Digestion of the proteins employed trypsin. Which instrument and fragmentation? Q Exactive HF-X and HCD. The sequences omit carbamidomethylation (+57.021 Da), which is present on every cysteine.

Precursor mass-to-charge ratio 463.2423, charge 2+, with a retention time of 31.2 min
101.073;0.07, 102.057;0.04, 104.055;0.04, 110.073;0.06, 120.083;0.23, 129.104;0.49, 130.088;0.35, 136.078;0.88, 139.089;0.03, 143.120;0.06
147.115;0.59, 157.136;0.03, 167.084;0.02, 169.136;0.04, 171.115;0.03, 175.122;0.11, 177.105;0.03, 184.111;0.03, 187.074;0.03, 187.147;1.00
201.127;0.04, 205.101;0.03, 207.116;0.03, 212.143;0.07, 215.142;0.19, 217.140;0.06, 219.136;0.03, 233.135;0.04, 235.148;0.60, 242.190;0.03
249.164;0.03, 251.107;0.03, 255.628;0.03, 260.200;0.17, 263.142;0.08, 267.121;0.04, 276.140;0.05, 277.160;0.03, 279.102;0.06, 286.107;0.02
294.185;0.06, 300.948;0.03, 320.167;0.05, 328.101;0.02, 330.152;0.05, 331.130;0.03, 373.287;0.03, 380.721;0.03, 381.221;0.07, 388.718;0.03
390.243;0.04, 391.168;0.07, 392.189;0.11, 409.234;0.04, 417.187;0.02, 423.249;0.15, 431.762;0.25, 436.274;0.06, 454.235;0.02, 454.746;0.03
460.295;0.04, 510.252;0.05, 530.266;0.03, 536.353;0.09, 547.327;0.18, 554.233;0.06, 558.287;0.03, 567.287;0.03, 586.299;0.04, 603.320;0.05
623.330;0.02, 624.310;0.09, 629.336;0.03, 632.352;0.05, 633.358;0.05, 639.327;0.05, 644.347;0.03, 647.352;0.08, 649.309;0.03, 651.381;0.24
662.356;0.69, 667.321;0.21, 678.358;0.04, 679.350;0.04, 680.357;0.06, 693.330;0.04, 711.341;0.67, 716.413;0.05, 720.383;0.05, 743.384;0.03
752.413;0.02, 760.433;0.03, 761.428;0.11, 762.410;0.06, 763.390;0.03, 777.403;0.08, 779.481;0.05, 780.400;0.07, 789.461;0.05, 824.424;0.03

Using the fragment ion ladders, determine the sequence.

The 2+ precursor at m/z 463.2423 corresponds to a neutral mass of 924.470 Da.

Stepping through the y ions from the C-terminus, beginning from water plus a proton (19.018):
y1 147.115: +128.097 = K
y2 294.185: +147.070 = F
y3 381.221: +87.036 = S
y? 567.287: +186.066 = a gap that fits W, or A + D, or E + G (order open)
y? 624.310: +57.023 = G
y? 711.341: +87.031 = S
y? 824.424: +113.083 = L/I
MH+ - last y ion: 101.05 = T

So far the sequence reads TLSG[186.066]SFK, with masses in place of the unread parts. Each L may be isoleucine.

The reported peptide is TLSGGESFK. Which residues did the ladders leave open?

Gap 186.066 -> GE (186.064)
Calculated mass 924.455 Da; observed 924.470 Da.

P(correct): 0.99
Peak identities:
102.057  immonium E
120.083  immonium F
129.104  y1-H2O
130.088  y1-NH3
147.115  y1
187.147  a2
215.142  b2
277.160  y2-NH3
294.185  y2
331.130  int(SGGE)
381.221  y3
454.235  precursor-H2O++
567.287  y5
624.310  y6
693.330  y7-H2O
711.341  y7
824.424  y8
Probable second peptide in the scan: YVDSTLAR, charge 2, m/z 462.75; its peaks: y1 175.122, b2 263.142, y4 460.295, y5 547.327, y6 662.356, y7 761.428